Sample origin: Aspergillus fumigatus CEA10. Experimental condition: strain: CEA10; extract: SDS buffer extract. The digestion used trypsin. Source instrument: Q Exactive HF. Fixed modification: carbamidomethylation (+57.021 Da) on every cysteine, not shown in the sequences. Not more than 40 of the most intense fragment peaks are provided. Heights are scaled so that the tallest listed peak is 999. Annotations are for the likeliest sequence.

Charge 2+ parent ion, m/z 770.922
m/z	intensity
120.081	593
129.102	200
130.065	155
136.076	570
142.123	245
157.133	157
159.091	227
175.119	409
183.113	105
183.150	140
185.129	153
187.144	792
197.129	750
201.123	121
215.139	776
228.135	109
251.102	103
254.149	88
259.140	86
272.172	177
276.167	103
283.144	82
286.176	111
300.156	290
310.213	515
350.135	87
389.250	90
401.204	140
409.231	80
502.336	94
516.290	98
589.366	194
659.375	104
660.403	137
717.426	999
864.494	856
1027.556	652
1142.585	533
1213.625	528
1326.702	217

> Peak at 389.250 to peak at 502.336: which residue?
Between the peaks lies a gap of 113.086, matching leucine or isoleucine (L/I), for which the residue mass is 113.084.

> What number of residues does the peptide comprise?
14 residues in total.

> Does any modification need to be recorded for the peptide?
No, nothing to report.

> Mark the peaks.
175.119 -> y(1) +R; 276.167 -> y(2) +T; 389.250 -> y(3) +L; 502.336 -> y(4) +L; 589.366 -> y(5) +S; 660.403 -> y(6) +A; 717.426 -> y(7) +G; 864.494 -> y(8) +F; 1027.556 -> y(9) +Y; 1142.585 -> y(10) +D; 1213.625 -> y(11) +A; 1326.702 -> y(12) +L; 215.139 -> b(2) +IT; 259.140 -> y(2)-NH3; 197.129 -> b(2)-H2O; 310.213 -> b(3)-H2O; 187.144 -> a(2); 157.133 -> int(LA-CO); 183.113 -> int(SL-H2O); 185.129 -> int(LA); 201.123 -> int(SL); 286.176 -> int(TLA); 300.156 -> int(LAD); 350.135 -> int(ADY); 401.204 -> int(TLAD); 120.081 -> imm. F; 136.076 -> imm. Y

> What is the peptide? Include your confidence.
- ITLADYFGASLLTR | 0.99

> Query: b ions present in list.
b2.